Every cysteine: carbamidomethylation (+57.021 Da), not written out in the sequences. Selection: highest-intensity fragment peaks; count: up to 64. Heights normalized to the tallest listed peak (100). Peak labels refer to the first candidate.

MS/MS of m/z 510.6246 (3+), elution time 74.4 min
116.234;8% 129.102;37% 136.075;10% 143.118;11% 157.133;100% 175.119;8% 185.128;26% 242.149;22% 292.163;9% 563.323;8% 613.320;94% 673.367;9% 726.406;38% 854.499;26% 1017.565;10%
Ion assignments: y1 175.12 | y5 613.32 | y6 726.41 | y7 854.50 | y8 1017.57 | y12^2+ 673.37 | b2 185.13 | b3 242.15 | a2 157.13 | int(YK) 292.16 | Y immonium 136.08
Proposed peptide: ALGLGTYKLPFGHR, very strong, 99%
Modifications: none; Molecular formula: C72H112N20O17; Intensity explained: 84%; Cleavages seen: 7 of 13; Protein: Carbamoyl phosphate synthase small chain (carA, A0A4Y4B5E5); Neutral mass: 1528.852 Da; Residues the ladder does not order: A1-L2, L4-T6, P10-H13

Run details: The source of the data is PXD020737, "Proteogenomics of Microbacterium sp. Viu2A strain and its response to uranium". The sample comes from Microbacterium sp. The digesting enzyme was trypsin. The spectra were recorded on Q Exactive HF.